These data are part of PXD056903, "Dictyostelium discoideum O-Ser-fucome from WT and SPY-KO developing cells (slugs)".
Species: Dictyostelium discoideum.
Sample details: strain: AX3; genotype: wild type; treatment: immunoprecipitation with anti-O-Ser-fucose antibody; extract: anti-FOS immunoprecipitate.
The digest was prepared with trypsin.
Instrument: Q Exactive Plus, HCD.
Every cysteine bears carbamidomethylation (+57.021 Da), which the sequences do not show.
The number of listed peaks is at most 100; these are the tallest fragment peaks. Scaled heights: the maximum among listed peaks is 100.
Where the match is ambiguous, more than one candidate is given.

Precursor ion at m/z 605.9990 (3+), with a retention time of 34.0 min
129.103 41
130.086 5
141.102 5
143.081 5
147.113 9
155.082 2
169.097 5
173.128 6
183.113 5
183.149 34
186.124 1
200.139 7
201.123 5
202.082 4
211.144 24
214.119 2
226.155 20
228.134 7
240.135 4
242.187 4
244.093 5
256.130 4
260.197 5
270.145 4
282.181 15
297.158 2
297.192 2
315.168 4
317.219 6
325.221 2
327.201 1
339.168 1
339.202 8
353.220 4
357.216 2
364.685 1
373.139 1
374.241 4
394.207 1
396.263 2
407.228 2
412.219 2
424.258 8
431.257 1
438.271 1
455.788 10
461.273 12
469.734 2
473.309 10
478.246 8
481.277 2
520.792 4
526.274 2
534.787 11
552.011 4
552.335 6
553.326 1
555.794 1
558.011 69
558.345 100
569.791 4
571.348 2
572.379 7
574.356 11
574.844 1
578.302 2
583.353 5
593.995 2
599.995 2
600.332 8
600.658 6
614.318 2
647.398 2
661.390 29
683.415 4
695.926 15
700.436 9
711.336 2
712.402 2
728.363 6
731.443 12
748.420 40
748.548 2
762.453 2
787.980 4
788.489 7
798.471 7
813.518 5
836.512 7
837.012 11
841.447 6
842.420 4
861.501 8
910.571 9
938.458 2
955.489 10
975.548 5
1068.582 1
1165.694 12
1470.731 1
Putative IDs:
1. IKDQENLNLSSLSNIK 0.99
Modifications: none
Molecular formula: C77H134N22O28
Calculated mass: 1814.9738 Da
Precursor error: +0.8 ppm
Bond coverage: 13 of 15
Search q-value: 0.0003
Source protein: RCR-type E3 ubiquitin transferase (DDB_G0284853, Q54P29)
Position in protein: 536-551
Measured neutral mass: 1814.975 Da
Residues whose order the peaks leave open: I1-K2, Q4-E5
Fragment assignments: 129.103 is y1-H2O, 130.086 is y1-NH3, 147.113 is y1, 242.187 is b2, 260.197 is y2, 297.158 is int NLS-H2O, 315.168 is int NLS, 339.202 is b3-H2O, 357.216 is b3, 364.685 is b6++, 373.139 is int DQE, 374.241 is y3, 412.219 is b7-H2O++, 431.257 is y8++, 461.273 is y4, 469.734 is b8-NH3++, 478.246 is b8++, 526.274 is b9-NH3++, 534.787 is b9++, 569.791 is b10-NH3++, 574.356 is y5, 578.302 is b10++, 599.995 is parent-H2O+++, 600.332 is parent-NH3+++, 614.318 is b5, 661.390 is y6, 711.336 is b6-NH3, 728.363 is b6, 748.420 is y7, 841.447 is b7, 861.501 is y8, 938.458 is b8-NH3, 955.489 is b8, 975.548 is y9, 1068.582 is b9
Likely co-fragmented peptide: AAPLAPKPGTPLQVGVGLK [z=3] - 143.081 is b2, 240.135 is b3, 317.219 is y3, 353.220 is b4, 424.258 is b5, 473.309 is y5, 572.379 is y6, 700.436 is y7, 813.518 is y8, 910.571 is y9, 1165.694 is y12